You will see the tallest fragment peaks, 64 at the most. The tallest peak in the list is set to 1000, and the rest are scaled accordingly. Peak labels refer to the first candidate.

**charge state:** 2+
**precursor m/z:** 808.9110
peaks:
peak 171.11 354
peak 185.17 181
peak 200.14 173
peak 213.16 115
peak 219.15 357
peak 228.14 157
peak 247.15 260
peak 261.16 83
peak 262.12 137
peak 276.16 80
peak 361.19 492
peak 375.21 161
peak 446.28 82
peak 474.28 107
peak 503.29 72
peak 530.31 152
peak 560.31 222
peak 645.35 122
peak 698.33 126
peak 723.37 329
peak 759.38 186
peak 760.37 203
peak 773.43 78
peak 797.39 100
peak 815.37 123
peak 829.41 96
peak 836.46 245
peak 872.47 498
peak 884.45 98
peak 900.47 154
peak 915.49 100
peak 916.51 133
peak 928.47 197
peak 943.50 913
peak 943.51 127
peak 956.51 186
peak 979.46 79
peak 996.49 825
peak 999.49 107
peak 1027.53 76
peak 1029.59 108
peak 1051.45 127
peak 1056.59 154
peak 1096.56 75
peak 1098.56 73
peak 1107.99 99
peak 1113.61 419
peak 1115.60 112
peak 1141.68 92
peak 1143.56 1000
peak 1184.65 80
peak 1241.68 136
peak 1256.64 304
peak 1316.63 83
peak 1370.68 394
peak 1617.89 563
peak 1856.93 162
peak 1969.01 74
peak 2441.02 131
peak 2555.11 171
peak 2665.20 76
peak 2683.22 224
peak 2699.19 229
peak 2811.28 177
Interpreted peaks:
276.16  y(2) +EK
503.29  y(4) +NI
560.31  y(5) +G
723.37  y(6) +Y
836.46  y(7) +L
996.49  y(8) +C[+57.0215]
1143.56  y(9) +F
1256.64  y(10) +L
1370.68  y(11) +N
759.38  y(12)(2+) +F
247.15  b(2) +VF
361.19  b(3) +N
474.28  b(4) +L
979.46  y(8)-17
219.15  a(2)
446.28  a(4)
375.21  FNL internal
Candidate sequences:
* VFNLFC[+57.0215]LYGNIEK (confidence 99%)
Modifications: carbamidomethylation on C6 | Chemical formula: C76H113N17O20S | Calculated mass: 1615.8069 Da | Precursor mass error: +0.4 ppm | Explained intensity: 39% | Neutral mass: 1615.807 Da | Residues the ladder does not order: N10-I11, E12-K13

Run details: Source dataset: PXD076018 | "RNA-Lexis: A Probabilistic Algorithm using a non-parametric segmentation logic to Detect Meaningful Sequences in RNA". Organism(s): Homo sapiens. Digested with trypsin. Instrument: Orbitrap Exploris 480. Note that fragments of known charge are reported as if singly charged.